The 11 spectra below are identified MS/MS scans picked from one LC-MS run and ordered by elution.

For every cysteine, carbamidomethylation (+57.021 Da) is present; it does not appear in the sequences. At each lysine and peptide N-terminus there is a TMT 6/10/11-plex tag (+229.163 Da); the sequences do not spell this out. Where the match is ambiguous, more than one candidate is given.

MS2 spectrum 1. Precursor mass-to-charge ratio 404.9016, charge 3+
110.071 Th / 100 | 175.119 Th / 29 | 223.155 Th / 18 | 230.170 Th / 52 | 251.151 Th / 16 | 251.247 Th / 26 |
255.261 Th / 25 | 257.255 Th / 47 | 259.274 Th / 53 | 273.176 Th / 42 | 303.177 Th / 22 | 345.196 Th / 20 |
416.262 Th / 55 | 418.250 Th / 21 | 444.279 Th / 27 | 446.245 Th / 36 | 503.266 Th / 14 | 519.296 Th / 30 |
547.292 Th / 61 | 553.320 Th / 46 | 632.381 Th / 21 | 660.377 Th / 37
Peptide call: DTTLHIQR (99%)
Matched intensity: 71%
Marked peaks: 175.119: y1, 303.177: y2, 416.262: y3, 553.320: y4, 345.196: b1, 446.245: b2, 547.292: b3, 660.377: b4, 418.250: a2, 519.296: a3, 632.381: a4, 223.155: internal-LH-CO, 251.151: internal-LH, 110.071: H immonium, 230.170: tag ion

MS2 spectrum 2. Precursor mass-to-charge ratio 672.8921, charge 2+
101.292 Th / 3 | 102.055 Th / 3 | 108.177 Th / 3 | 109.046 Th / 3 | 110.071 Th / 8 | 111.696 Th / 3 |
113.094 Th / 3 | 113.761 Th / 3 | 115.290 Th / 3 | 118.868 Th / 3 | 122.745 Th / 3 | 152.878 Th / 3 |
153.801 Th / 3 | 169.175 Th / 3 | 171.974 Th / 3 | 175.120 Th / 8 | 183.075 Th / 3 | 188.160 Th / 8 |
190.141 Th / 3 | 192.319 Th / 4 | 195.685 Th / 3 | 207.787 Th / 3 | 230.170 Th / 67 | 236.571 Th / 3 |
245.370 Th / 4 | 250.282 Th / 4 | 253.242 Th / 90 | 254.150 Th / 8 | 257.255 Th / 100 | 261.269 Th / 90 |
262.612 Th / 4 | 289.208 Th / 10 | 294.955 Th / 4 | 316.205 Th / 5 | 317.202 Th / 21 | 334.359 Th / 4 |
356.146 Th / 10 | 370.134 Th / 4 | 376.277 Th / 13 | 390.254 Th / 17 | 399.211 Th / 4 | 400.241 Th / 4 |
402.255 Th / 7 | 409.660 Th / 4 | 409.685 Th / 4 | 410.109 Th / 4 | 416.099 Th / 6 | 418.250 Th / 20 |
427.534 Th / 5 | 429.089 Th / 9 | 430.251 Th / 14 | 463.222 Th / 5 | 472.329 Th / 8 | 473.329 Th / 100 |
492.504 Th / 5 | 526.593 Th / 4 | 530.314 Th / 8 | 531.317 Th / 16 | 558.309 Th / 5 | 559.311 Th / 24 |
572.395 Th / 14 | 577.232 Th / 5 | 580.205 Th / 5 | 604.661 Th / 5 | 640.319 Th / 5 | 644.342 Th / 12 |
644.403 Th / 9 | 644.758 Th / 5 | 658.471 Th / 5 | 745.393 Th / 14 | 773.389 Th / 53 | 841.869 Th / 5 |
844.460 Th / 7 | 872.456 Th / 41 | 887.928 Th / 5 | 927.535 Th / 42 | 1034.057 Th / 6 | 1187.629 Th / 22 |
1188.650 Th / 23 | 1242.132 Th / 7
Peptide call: STPEEVPK (99%)
Matched intensity: 41%
Marked peaks: 376.277: y1, 473.329: y2, 572.395: y3, 927.535: y6, 317.202: b1, 418.250: b2, 644.342: b4, 773.389: b5, 872.456: b6, 400.241: b2-H2O, 289.208: a1, 390.254: a2, 745.393: a5, 844.460: a6, 356.146: internal-PEE, 102.055: E immonium, 230.170: tag ion

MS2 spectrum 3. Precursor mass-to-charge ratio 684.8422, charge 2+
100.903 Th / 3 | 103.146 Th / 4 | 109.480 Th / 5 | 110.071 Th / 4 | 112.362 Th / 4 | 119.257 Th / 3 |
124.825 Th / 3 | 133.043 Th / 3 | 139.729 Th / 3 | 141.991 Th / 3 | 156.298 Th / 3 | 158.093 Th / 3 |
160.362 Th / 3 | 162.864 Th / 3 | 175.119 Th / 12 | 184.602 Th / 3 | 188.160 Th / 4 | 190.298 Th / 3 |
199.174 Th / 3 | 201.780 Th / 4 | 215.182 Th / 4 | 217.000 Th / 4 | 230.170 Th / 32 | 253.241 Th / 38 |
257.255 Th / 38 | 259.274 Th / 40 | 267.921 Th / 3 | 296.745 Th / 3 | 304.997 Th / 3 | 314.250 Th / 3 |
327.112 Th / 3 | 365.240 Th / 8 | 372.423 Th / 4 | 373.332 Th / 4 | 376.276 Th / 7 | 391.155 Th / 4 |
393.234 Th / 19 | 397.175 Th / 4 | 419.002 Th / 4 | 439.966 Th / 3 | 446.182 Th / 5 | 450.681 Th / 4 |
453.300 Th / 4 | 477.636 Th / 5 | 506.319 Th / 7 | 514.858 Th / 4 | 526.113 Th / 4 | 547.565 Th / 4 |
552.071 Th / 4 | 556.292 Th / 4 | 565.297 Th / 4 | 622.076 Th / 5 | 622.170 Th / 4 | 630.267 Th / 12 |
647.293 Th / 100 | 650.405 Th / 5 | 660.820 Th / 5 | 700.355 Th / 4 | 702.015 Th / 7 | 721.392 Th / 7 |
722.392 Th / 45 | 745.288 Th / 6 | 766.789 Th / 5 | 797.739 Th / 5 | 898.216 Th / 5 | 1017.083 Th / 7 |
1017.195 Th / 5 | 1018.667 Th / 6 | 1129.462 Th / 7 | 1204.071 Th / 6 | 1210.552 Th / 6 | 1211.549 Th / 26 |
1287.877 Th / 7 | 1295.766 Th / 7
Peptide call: YITDPSCQR (85%)
Matched intensity: 39%
Marked peaks: 175.119: y1, 647.293: y5, 393.234: b1, 506.319: b2, 722.392: b4, 158.093: y1-NH3, 446.182: y3-NH3, 630.267: y5-NH3, 745.288: y6-NH3, 365.240: a1, 133.043: C(cam) immonium, 230.170: tag ion

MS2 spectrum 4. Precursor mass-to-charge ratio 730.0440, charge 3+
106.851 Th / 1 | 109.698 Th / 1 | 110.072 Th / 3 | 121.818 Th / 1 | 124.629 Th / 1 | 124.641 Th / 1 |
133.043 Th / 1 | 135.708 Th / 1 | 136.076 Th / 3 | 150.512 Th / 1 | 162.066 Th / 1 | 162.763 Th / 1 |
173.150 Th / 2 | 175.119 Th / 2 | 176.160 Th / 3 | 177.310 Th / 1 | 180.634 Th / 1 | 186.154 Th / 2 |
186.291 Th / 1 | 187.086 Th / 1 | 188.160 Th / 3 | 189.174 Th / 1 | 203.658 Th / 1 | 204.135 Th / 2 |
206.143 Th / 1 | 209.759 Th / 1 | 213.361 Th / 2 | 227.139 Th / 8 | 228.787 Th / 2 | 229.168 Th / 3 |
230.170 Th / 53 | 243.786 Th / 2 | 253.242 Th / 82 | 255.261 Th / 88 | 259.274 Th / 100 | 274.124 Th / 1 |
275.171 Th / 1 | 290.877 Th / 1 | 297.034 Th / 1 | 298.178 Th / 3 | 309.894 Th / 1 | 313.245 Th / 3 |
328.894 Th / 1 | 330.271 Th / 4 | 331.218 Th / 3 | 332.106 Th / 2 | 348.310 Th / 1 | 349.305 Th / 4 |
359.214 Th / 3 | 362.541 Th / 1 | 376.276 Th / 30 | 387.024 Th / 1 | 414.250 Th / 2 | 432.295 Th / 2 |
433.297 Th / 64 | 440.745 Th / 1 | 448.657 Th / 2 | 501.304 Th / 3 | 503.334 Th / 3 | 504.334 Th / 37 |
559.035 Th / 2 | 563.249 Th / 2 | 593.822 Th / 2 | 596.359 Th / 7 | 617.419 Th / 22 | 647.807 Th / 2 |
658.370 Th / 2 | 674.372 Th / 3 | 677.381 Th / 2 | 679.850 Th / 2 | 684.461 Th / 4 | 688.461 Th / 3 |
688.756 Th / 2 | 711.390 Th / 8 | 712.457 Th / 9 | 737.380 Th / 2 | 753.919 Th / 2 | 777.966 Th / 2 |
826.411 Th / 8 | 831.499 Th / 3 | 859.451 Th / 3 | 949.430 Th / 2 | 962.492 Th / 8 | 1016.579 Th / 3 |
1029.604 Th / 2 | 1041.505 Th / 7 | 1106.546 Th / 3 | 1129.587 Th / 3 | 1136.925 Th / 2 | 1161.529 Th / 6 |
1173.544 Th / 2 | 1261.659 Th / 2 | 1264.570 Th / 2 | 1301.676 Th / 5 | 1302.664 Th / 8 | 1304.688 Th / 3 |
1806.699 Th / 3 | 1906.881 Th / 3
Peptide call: EKDNAMNTDDYGK (99%)
Matched intensity: 27%
Marked peaks: 376.276: y1, 433.297: y2, 596.359: y3, 711.390: y4, 826.411: y5, 1041.505: y7, 359.214: b1, 831.499: b3, 1016.579: b5, 1261.659: b7, 331.218: a1, 658.370: internal-KDNA, 136.076: Y immonium, 230.170: tag ion

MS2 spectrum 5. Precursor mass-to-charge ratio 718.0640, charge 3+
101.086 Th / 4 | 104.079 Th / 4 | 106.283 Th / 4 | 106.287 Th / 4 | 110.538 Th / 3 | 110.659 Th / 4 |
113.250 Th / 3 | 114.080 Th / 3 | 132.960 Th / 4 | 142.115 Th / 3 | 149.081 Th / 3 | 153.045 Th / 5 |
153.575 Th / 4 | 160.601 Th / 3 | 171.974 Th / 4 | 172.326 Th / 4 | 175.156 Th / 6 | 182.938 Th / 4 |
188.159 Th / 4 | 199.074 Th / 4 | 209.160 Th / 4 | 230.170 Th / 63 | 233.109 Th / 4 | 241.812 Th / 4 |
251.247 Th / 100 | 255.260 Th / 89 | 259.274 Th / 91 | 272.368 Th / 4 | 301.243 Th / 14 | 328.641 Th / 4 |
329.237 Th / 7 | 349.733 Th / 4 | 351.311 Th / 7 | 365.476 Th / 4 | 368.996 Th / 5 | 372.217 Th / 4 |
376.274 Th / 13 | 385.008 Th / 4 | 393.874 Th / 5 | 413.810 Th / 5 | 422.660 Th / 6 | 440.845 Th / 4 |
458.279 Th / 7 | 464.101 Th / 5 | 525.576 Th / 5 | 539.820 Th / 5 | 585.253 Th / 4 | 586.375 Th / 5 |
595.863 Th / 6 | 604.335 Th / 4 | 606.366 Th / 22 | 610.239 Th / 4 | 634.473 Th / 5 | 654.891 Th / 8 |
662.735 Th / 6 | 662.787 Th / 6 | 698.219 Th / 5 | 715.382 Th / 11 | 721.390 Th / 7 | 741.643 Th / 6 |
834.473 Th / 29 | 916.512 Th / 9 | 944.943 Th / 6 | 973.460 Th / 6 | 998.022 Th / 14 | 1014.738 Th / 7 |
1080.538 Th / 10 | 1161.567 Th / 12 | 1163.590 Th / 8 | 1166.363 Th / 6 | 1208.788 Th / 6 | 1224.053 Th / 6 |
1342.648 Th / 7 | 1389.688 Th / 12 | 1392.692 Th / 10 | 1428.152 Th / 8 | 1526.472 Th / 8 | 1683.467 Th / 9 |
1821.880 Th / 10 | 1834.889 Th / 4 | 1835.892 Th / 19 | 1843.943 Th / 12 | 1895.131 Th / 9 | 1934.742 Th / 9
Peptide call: VEQEKMDLDTEK (90%)
Matched intensity: 21%
Marked peaks: 376.274: y1, 606.366: y3, 721.390: y4, 834.473: y5, 1080.538: y7, 329.237: b1, 458.279: b2, 715.382: b4, 301.243: a1, 230.170: tag ion

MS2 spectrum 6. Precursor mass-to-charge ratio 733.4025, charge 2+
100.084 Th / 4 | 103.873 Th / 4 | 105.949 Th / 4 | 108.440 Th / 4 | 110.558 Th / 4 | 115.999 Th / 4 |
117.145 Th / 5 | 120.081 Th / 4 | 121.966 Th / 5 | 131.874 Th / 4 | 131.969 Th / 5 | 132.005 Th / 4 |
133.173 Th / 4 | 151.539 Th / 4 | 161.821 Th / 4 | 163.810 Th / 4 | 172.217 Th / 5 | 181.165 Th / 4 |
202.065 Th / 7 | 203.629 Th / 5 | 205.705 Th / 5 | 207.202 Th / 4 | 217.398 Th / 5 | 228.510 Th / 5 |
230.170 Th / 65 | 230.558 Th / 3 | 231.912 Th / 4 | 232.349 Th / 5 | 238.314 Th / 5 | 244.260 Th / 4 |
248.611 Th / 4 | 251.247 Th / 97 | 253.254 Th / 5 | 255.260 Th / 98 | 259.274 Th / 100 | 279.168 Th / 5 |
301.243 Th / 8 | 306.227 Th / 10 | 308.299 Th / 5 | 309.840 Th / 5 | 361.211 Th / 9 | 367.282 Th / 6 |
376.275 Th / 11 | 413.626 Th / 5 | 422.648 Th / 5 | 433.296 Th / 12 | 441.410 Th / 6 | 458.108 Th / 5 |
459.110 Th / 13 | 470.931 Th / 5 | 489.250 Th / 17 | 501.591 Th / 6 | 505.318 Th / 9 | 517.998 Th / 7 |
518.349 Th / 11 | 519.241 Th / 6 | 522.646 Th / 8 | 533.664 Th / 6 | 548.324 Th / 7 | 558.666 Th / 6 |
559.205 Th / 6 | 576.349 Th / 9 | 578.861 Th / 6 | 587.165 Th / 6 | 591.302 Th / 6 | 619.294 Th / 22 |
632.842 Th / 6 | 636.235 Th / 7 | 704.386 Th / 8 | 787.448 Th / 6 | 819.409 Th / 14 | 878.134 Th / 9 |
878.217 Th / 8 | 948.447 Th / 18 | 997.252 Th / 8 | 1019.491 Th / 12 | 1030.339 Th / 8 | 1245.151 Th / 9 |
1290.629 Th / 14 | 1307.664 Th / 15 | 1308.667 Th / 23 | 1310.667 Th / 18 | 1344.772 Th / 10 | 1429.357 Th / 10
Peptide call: MEELSEAAK (90%)
Matched intensity: 18%
Marked peaks: 376.275: y1, 518.349: y3, 361.211: b1, 619.294: b3, 819.409: b5, 948.447: b6, 1019.491: b7, 591.302: a3, 230.170: tag ion

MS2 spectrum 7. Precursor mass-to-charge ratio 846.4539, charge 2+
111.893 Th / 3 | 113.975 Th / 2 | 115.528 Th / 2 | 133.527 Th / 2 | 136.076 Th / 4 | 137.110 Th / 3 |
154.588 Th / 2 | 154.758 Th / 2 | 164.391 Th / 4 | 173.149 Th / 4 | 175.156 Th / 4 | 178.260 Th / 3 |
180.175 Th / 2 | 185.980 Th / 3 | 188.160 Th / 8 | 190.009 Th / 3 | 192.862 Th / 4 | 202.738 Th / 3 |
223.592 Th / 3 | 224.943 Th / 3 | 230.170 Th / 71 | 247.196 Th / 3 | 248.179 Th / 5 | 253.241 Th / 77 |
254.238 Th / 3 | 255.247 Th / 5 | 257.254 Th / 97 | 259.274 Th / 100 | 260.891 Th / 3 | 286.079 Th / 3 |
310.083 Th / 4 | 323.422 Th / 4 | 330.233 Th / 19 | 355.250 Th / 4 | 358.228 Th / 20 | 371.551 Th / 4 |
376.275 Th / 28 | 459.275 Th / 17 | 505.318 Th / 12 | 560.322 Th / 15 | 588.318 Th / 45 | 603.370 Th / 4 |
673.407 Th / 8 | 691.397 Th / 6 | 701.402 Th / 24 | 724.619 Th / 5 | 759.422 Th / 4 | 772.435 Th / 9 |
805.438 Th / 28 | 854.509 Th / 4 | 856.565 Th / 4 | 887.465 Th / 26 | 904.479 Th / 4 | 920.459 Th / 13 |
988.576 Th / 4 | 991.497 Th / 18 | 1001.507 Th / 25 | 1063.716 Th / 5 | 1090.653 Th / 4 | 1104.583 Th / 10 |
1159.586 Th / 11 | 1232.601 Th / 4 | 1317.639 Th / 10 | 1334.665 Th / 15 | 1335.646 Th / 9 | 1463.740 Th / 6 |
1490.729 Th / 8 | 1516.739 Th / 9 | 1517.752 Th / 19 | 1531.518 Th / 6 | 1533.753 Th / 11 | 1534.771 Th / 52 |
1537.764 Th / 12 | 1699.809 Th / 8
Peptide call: QTEIADNWEK (99%)
Matched intensity: 42%
Marked peaks: 376.275: y1, 505.318: y2, 691.397: y3, 805.438: y4, 920.459: y5, 991.497: y6, 1104.583: y7, 1334.665: y9, 358.228: b1, 459.275: b2, 588.318: b3, 701.402: b4, 772.435: b5, 887.465: b6, 1001.507: b7, 1317.639: y9-NH3, 330.233: a1, 560.322: a3, 673.407: a4, 230.170: tag ion

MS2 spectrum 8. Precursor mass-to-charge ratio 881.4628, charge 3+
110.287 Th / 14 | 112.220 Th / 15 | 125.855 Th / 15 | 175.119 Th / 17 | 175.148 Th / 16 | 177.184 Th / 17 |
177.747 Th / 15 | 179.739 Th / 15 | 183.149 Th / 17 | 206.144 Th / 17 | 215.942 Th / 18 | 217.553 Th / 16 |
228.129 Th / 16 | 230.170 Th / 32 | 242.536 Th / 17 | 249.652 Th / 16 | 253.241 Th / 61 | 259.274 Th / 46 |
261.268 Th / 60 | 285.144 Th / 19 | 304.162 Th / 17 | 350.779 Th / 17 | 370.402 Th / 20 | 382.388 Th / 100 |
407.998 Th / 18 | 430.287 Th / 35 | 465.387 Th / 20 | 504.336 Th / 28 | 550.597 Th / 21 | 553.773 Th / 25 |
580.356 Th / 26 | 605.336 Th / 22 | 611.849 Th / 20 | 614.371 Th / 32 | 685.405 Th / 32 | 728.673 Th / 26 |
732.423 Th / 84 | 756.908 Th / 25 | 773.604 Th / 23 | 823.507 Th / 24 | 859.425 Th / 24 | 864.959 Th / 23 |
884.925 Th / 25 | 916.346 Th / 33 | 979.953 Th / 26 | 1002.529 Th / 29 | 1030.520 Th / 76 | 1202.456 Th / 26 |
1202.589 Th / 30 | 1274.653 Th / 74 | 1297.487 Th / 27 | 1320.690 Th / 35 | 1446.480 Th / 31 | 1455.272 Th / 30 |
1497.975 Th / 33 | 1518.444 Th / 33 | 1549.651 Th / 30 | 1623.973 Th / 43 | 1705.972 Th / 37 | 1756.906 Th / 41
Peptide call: SIPSAESEPLQPTTQDPMQK (90%)
Matched intensity: 24%
Marked peaks: 504.336: y2, 732.423: y4, 1274.653: y9, 430.287: b2, 614.371: b4, 685.405: b5, 1030.520: b8, 1002.529: a8, 230.170: tag ion

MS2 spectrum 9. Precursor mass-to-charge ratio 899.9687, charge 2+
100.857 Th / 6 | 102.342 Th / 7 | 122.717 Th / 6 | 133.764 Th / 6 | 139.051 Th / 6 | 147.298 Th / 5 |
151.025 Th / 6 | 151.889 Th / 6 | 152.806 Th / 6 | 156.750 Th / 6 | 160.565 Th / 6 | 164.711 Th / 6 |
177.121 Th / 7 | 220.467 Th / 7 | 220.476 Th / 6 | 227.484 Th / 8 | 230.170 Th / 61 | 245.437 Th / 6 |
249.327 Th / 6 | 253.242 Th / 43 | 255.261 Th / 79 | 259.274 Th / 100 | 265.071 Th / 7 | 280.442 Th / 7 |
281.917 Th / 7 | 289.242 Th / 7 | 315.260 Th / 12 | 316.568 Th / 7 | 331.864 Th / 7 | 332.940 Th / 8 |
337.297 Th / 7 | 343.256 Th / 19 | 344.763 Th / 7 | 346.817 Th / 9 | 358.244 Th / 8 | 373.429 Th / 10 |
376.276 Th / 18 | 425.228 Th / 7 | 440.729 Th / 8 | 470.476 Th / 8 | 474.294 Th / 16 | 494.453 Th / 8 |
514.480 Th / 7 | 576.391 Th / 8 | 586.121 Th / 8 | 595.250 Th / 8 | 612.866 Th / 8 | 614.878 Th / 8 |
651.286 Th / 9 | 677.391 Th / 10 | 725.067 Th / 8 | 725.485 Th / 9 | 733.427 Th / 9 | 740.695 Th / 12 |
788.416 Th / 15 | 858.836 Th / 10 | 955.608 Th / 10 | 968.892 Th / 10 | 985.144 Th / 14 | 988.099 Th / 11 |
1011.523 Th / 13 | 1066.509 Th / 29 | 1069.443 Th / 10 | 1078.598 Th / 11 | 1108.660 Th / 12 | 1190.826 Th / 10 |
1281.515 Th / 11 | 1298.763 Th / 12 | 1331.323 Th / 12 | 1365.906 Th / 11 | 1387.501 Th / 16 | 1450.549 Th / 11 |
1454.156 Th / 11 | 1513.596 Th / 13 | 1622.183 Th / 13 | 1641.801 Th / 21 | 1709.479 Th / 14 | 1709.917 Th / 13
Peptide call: LMGEQYDLEDK (90%)
Matched intensity: 19%
Marked peaks: 376.276: y1, 733.427: y4, 1011.523: y6, 343.256: b1, 474.294: b2, 788.416: b5, 1066.509: b7, 315.260: a1, 230.170: tag ion

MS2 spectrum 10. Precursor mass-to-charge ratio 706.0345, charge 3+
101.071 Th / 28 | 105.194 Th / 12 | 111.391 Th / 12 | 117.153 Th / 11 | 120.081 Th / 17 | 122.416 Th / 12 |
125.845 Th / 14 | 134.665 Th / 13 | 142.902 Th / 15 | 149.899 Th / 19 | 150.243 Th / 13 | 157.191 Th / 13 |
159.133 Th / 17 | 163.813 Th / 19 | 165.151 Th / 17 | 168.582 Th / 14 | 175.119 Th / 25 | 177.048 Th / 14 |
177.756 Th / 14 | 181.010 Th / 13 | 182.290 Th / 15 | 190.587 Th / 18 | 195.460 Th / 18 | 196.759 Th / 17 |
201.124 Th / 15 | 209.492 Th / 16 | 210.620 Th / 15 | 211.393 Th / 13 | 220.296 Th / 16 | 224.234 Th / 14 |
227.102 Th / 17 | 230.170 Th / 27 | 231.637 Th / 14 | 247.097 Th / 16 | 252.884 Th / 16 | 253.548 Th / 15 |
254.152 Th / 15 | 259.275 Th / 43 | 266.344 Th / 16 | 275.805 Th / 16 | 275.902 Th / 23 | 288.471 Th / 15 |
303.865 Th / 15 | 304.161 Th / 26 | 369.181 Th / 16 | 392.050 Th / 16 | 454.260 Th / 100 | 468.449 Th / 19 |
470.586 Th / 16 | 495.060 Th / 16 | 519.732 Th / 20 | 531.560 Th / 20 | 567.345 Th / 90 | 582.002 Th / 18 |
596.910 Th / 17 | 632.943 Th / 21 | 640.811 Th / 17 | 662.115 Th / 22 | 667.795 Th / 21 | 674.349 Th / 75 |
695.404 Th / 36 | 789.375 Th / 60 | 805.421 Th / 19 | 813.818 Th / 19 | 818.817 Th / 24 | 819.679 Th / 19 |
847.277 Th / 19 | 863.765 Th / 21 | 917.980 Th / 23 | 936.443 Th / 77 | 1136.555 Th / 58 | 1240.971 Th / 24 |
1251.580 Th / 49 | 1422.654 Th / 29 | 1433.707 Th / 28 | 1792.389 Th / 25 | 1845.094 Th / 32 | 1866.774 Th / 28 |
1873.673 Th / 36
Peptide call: SHLQAVDSLFDIQEER (99%)
Matched intensity: 36%
Marked peaks: 175.119: y1, 304.161: y2, 674.349: y5, 789.375: y6, 936.443: y7, 1136.555: y9, 1251.580: y10, 454.260: b2, 567.345: b3, 695.404: b4, 101.071: Q immonium, 120.081: F immonium, 230.170: tag ion

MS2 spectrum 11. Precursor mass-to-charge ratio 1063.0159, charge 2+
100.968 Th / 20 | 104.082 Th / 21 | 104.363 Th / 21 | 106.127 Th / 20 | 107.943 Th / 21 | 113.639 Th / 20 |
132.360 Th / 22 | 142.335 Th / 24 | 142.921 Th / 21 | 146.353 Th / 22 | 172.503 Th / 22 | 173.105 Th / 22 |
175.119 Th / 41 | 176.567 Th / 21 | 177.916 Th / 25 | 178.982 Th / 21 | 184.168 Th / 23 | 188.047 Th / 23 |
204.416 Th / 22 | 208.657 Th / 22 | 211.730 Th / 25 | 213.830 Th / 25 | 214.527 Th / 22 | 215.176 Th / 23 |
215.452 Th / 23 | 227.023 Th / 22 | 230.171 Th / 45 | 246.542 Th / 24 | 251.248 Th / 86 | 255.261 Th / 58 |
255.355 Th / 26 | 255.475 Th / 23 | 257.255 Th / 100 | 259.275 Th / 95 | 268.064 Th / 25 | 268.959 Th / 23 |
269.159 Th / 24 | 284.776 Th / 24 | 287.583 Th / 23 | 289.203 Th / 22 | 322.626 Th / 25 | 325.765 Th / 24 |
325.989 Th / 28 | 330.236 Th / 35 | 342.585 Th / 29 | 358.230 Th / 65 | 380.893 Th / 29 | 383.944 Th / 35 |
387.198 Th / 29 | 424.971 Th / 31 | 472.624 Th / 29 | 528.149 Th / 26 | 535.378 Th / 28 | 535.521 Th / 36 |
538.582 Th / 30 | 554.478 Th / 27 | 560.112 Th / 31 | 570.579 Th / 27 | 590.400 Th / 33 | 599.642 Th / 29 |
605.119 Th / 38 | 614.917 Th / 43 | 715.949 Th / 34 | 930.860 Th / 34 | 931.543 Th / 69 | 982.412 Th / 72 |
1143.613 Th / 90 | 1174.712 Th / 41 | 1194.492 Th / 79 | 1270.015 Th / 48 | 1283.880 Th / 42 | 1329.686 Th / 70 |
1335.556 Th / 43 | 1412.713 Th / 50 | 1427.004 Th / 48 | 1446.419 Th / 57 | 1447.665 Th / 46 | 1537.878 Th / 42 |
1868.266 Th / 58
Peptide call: QYCDGEPDIVTCLVAR (90%)
Matched intensity: 20%
Marked peaks: 175.119: y1, 931.543: y8, 1143.613: y10, 1329.686: y12, 358.230: b1, 982.412: b6, 1194.492: b8, 330.236: a1, 230.171: tag ion

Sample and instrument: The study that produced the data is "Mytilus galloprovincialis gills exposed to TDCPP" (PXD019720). The analysed material came from Mytilus galloprovincialis. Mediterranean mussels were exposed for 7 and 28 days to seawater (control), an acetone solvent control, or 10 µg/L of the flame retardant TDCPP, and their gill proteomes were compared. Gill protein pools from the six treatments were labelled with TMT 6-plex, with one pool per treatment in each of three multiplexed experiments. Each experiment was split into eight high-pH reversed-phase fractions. Experimental condition: run type: fraction series; material: gills; mixed conditions: control, solvent control (acetone) and TDCPP 10 µg/L at 7 and 28 days; extract: high pH reversed-phase peptide fraction; fraction: fraction 3. Proteolysis: trypsin. Instrument for these spectra: LTQ Orbitrap Elite.